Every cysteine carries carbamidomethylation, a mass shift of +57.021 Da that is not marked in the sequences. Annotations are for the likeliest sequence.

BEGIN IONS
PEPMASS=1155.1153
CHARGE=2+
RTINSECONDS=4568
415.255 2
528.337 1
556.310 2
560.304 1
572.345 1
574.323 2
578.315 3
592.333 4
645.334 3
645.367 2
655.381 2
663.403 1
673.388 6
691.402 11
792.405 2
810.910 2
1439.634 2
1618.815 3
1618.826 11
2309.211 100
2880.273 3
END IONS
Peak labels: {"645.334": "y5", "792.405": "y6", "1618.826": "y15", "592.333": "b5", "691.402": "b6", "574.323": "b5-H2O", "673.388": "b6-H2O", "663.403": "a6", "2309.211": "prec", "415.255": "internal-TTLV"}
Candidates, best first: {"YLTTLVPVTGSSGLQFPTHYK": "60%"}

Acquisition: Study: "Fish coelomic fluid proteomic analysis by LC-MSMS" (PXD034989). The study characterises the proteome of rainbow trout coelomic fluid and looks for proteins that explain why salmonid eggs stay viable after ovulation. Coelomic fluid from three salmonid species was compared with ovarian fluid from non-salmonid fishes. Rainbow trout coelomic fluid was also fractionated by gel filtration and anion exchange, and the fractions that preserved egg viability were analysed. The digestion used trypsin. Spectrometer: timsTOF Pro.